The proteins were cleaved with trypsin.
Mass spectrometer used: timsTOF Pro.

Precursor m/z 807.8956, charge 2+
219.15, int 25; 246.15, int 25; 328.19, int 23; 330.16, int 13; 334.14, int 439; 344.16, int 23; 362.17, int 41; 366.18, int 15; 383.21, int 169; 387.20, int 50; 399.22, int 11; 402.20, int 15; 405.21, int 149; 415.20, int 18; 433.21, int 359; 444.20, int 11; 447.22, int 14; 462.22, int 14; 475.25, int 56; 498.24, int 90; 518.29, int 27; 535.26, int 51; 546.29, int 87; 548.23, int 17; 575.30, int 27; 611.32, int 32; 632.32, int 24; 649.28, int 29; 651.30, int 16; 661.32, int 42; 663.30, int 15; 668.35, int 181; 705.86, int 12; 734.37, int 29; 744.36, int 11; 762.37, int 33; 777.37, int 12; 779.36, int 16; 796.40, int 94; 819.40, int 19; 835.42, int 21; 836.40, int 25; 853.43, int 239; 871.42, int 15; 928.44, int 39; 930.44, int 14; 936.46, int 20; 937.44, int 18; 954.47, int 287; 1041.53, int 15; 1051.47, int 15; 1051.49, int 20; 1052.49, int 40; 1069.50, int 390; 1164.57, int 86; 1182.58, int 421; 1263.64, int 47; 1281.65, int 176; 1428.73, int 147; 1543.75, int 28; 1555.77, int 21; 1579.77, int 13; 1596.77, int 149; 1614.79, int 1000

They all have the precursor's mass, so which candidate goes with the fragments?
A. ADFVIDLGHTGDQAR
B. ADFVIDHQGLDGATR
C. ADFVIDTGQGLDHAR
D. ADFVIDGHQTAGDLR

C, peptide ADFVIDTGQGLDHAR. b and y ions matched to peaks: 12 for A, 11 for B, 20 for C and 11 for D.

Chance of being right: 0.99
Annotation: 246.15 (y2+); 383.21 (y3+); 498.24 (y4+); 611.32 (y5+); 668.35 (y6+); 796.40 (y7+); 853.43 (y8+); 954.47 (y9+); 1069.50 (y10+); 535.26 (y10++); 1182.58 (y11+); 1281.65 (y12+); 1428.73 (y13+); 1543.75 (y14+); 334.14 (b3+); 433.21 (b4+); 546.29 (b5+); 661.32 (b6+); 762.37 (b7+); 819.40 (b8+); 835.42 (y8-H2O+); 836.40 (y8-NH3+); 936.46 (y9-H2O+); 937.44 (y9-NH3+); 1051.49 (y10-H2O+); 1052.49 (y10-NH3+); 1164.57 (y11-H2O+); 1263.64 (y12-H2O+); 632.32 (y12-H2O++); 705.86 (y13-H2O++); 415.20 (b4-H2O+); 744.36 (b7-H2O+); 405.21 (a4+); 518.29 (a5+); 1614.79 (prec+); 328.19 (int. VID); 330.16 (int. IDT); 362.17 (int. DFV); 475.25 (int. DFVI)
Probable second peptide in the scan: STTTALIGHLC(+57.02)ASAGR (2+), giving 462.22 (b5+); 575.30 (b6+); 734.37 (y7+); 871.42 (y8+); 928.44 (y9+); 1041.53 (y10+)